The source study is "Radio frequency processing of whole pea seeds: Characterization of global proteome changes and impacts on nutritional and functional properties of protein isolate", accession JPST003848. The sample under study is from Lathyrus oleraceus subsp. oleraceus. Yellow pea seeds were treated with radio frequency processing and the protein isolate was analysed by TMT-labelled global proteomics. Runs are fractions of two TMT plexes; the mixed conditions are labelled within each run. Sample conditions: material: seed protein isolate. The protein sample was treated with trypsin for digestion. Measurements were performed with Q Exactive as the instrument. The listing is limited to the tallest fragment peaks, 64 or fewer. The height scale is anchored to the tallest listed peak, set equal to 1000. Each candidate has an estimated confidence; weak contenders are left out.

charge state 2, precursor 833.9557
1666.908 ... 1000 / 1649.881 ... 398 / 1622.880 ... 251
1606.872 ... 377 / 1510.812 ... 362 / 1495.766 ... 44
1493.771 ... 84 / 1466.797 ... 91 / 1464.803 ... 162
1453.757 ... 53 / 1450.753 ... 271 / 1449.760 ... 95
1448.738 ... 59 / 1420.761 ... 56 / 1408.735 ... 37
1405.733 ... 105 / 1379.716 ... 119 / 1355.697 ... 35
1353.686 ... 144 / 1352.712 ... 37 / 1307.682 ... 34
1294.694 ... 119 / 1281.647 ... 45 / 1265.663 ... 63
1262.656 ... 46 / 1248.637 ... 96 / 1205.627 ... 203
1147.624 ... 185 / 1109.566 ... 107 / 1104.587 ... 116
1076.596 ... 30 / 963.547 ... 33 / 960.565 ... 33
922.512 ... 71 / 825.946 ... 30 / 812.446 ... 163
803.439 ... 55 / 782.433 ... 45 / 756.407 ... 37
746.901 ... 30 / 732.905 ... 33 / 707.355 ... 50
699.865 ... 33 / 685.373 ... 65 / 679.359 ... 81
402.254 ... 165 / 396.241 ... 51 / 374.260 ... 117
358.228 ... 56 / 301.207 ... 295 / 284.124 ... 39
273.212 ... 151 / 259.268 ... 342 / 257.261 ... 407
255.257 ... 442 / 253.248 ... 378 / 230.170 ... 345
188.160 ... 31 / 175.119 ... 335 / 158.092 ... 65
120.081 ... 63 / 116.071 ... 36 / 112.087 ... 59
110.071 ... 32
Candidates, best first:
#1 (tmt)-ATPGEVLANAFGLR with a sodium ion in place of a proton (+21.982 Da); the site is not settled (0.40)
Observed mass: 1665.897 Da
Identified fragments:
- y1 +R, 175.12
- y9, 960.57
- y12 +PGE(na), 1265.66
- b1 +(tmt)-A, 301.21
- b2 +T, 402.25
- b5 +PGE(na), 707.36
- b9, 1104.59
- b12 +AFG, 1379.72
- y1-NH3, 158.09
- y12-NH3, 1248.64
- a1, 273.21
- a2, 374.26
- a5, 679.36
- a9, 1076.60
- precursor, 1666.91
- immonium R-NH3, 112.09
- immonium F, 120.08
- whole tag, 230.17